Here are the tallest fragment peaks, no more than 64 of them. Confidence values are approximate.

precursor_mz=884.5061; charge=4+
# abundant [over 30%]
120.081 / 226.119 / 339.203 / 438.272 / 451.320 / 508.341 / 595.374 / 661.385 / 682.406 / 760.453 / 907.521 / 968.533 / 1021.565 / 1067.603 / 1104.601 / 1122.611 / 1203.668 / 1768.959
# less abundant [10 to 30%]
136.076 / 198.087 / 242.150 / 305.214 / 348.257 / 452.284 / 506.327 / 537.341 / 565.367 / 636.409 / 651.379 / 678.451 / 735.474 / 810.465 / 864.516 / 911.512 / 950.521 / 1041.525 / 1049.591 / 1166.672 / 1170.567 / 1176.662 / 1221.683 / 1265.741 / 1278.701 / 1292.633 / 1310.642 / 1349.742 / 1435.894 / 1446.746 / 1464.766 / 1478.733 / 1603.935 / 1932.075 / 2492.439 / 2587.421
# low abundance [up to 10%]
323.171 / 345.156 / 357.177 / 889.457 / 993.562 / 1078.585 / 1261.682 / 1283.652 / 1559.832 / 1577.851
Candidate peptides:
1) [TMTpro]-LQDVFNTVGADIIQLPQIVVVGTQSSGK[TMTpro] (confidence 0.99)
Formula: C146[13C]14H266N36[15N]4O48
Matched intensity: 78%
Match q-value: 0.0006
Protein's organism: Rattus norvegicus
Neutral mass: 3533.995 Da
Annotated peaks:
* 1104.601 = b_7-H2O
* 1122.611 = b_7
* 760.453 = b_4
* 907.521 = b_5
* 451.320 = y_1
* 968.533 = y_7
* 682.406 = y_4
* 1203.668 = b_8-H2O
* 661.385 = b_3
* 508.341 = y_2
* 339.203 = internal QLP
* 1067.603 = y_8
* 595.374 = y_3
* 1021.565 = b_6
* 438.272 = internal PQIV
* 120.081 = imm. F
* 226.119 = internal PQ
* 1446.746 = b_11-H2O
* 1603.935 = y_13
* 1221.683 = b_8
* 1166.672 = y_9
* 537.341 = internal PQIVV
* 1464.766 = b_11
* 1278.701 = b_9
* 810.465 = y_5
* 950.521 = y_7-H2O
* 911.512 = y_6
* 1265.741 = y_10
* 452.284 = internal IQLP
* 1049.591 = y_8-H2O
* 1349.742 = b_10
* 1932.075 = b_15
* 242.150 = internal IQ
* 636.409 = internal PQIVVV
* 305.214 = intact tag
* 1559.832 = b_12-H2O
* 1577.851 = b_12
* 357.177 = internal GADI
* 1261.682 = b_9-NH3

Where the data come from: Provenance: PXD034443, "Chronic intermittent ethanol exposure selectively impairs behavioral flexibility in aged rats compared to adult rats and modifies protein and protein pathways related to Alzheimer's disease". The sample was taken from Rattus norvegicus. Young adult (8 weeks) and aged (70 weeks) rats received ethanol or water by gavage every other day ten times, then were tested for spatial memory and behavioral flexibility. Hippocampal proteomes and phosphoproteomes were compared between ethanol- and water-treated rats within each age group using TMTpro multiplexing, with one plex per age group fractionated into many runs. Sample details: material: hippocampus; time: aged (70 weeks old at start); tmt mix: ethanol gavage and water gavage rats; fraction: 19. Digested with trypsin. The mass spectrometer was Q Exactive HF.